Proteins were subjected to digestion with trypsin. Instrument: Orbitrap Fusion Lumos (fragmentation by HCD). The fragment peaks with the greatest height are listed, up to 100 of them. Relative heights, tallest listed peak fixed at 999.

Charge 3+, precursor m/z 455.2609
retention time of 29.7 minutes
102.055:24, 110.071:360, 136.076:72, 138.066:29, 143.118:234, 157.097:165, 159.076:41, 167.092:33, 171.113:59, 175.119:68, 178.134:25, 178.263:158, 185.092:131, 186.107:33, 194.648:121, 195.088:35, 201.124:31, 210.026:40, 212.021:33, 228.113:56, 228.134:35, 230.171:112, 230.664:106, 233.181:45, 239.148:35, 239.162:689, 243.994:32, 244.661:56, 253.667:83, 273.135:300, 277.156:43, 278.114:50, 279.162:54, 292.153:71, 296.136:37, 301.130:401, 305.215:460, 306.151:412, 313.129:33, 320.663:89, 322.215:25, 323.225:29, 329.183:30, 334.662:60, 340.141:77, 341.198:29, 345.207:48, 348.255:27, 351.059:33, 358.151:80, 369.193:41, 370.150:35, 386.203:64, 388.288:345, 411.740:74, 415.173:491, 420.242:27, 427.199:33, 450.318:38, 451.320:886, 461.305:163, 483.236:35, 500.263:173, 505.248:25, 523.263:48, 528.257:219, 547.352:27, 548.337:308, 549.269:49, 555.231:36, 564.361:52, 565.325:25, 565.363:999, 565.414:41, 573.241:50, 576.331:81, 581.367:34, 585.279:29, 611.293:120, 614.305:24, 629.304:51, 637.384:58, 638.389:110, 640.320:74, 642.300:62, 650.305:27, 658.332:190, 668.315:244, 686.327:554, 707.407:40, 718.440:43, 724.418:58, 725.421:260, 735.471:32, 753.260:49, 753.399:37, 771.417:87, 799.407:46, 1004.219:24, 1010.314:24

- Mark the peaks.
  imm H = 110.07, imm Y = 136.08, GL-CO internal = 143.12, TG internal = 159.08, GL internal = 171.11, LN internal = 228.13, a2 = 273.14, YGG internal = 278.11, b2 = 301.13, whole tag = 305.22, b6-H2O^2+ = 306.15, GGLT internal = 329.18, b7-H2O^2+ = 334.66, b3-H2O = 340.14, b3 = 358.15, TGLN internal = 386.20, b4 = 415.17, y1 = 451.32, a5 = 500.26, b5 = 528.26, y2-H2O = 547.35, y2-NH3 = 548.34, y2 = 565.36, b6-H2O = 611.29, b6 = 629.30, a7 = 658.33, b7-H2O = 668.32, b7 = 686.33, y4-NH3 = 718.44, y4 = 735.47, a8 = 771.42, b8 = 799.41

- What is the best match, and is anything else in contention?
  1. HYGGLTGLNK(tmtpro): almost certain

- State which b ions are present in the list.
  b2, b3, b4, b5, b6, b7 and b8.

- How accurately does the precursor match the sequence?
  Calculation gives m/z 455.2600, hence an error of +2.1 ppm.

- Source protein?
  Phosphoglycerate mutase 2 (Pgam2, O70250), residues 91 to 100 (not unique: other genes encoding it, 1).